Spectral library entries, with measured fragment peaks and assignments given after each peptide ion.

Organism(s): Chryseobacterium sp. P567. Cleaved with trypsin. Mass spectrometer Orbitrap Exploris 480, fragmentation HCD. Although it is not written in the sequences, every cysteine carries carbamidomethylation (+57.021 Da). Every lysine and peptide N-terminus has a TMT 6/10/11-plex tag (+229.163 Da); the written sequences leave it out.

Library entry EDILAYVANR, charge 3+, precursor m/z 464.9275
112.087, 2 = immonium R-NH3 / 119.049, 3 / 120.080, 2 / 136.075, 76 = immonium Y / 143.118, 2 = int. VA-CO / 157.072, 1 / 157.133, 1 = int. LA-CO / 158.092, 5 = y1-NH3 / 171.113, 2 = int. VA / 175.119, 18 = y1 /
185.128, 1 = int. LA / 186.087, 3 = int. AN / 202.077, 12 / 207.113, 11 = int. AY-CO / 212.103, 1 / 230.137, 2 = y4 2+ / 230.170, 4 = tag ion / 235.108, 8 = int. AY / 235.144, 12 = int. YV-CO / 255.109, 5 /
263.139, 4 = int. YV / 272.135, 9 = y2-NH3 / 280.168, 3 / 285.155, 1 = int. VAN / 289.162, 6 = y2 / 311.669, 1 = y5 2+ / 325.163, 2 / 326.146, 5 / 331.217, 1 = a1 / 334.176, 3 = int. AYV /
343.172, 8 = y3-NH3 / 359.212, 4 = b1 / 360.199, 48 = y3 / 376.276, 3 / 402.254, 2 / 425.214, 1 / 442.240, 4 = y4-NH3 / 459.267, 46 = y4 / 473.234, 3 / 474.239, 100 = b2 /
491.266, 1 / 559.328, 12 = a3 / 586.320, 3 / 587.323, 89 = b3 / 605.305, 2 = y5-NH3 / 622.330, 45 = y5 / 671.434, 1 / 672.412, 6 = a4 / 676.340, 2 = y6-NH3 / 686.392, 1 /
693.367, 40 = y6 / 699.406, 2 / 700.407, 46 = b4 / 743.446, 4 = a5 / 771.444, 34 = b5 / 806.450, 2 = y7 / 816.424, 1 / 906.516, 1 = a6 / 934.507, 5 = b6
Probability: 99%

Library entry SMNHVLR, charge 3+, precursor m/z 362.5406
110.071, 100 = immonium H / 112.087, 5 = immonium R-NH3 / 115.087, 4 / 116.071, 6 / 136.076, 6 / 140.082, 2 / 143.082, 2 / 156.113, 3 / 158.092, 9 = y1-NH3 / 167.081, 2 /
170.121, 2 / 175.119, 33 = y1 / 175.156, 2 / 185.092, 2 / 185.165, 4 / 186.626, 7 / 188.160, 2 / 189.087, 2 / 190.061, 2 / 191.084, 2 /
199.096, 2 / 199.108, 49 / 202.078, 35 / 209.140, 4 / 210.628, 6 / 215.375, 2 / 218.056, 5 / 229.167, 2 / 230.170, 42 = tag ion / 233.095, 3 /
235.083, 2 / 237.134, 4 / 248.181, 26 / 252.108, 3 / 262.669, 12 = y4 2+ / 266.692, 5 / 271.177, 6 = y2-NH3 / 273.212, 2 / 280.220, 4 / 288.203, 38 = y2 /
293.658, 4 / 294.218, 3 / 302.664, 11 / 311.175, 2 = y5-NH3 2+ / 327.666, 23 / 328.663, 2 / 329.239, 5 / 329.754, 10 / 330.273, 2 / 332.207, 2 /
333.525, 2 / 336.179, 4 / 341.171, 3 = b4-H2O 2+ / 341.224, 10 / 341.663, 11 = b4-NH3 2+ / 343.752, 34 / 344.215, 2 / 348.725, 2 / 348.750, 15 / 350.177, 6 = b4 2+ /
353.724, 2 / 356.866, 20 = parent-NH3 3+ / 360.245, 9 / 367.228, 2 / 367.682, 2 / 372.245, 7 / 372.733, 3 / 376.276, 29 / 379.263, 5 / 387.272, 41 = y3 /
397.257, 5 / 398.284, 58 / 398.317, 3 / 408.234, 2 / 411.208, 2 / 412.282, 38 / 420.249, 7 = a2 / 432.770, 3 / 438.714, 3 / 448.243, 19 = b2 /
463.308, 5 / 464.782, 2 / 465.268, 8 / 467.328, 4 / 505.317, 3 / 507.315, 6 / 517.264, 2 / 524.329, 7 = y4 / 534.292, 12 = a3 / 562.286, 26 = b3 /
563.282, 3 / 567.288, 2 / 571.292, 3 / 592.350, 5 / 637.435, 2 / 638.375, 3 = y5 / 638.434, 8 / 666.432, 5 / 682.316, 11 = b4-NH3 / 699.343, 3 = b4
Probability: 90%

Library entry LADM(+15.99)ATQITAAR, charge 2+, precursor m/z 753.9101
110.071, 1 / 175.119, 6 = y1 / 202.078, 16 / 229.129, 1 = y2-NH3 / 230.170, 11 = tag ion / 300.167, 1 = y3-NH3 / 315.259, 5 = a1 / 343.254, 6 = b1 / 376.276, 2 / 383.719, 1 /
401.214, 1 = y4-NH3 / 414.291, 2 = b2 / 415.717, 1 / 501.323, 6 = a3 / 529.318, 9 = b3 / 530.349, 1 / 612.354, 1 = b4-CH4SO / 659.385, 2 = y6 / 683.395, 2 = b5-CH4SO / 699.898, 3 /
712.907, 2 / 721.911, 100 = parent-CH4SO 2+ / 722.348, 2 / 744.909, 2 = parent-H2O 2+ / 746.397, 4 / 760.431, 2 = y7 / 768.401, 1 / 829.450, 2 / 831.470, 2 = y8 / 912.498, 3 = b7-CH4SO /
914.503, 8 = y9-CH4SO / 976.493, 1 = b7 / 978.502, 1 = y9 / 1025.579, 2 = b8-CH4SO / 1029.529, 3 = y10-CH4SO / 1100.567, 7 = y11-CH4SO / 1164.564, 1 = y11 / 1213.653, 2 / 1268.685, 1 / 1284.690, 2 /
1285.691, 6 / 1287.699, 5 / 1348.691, 1 / 1349.676, 2 / 1350.697, 1
Probability: 99%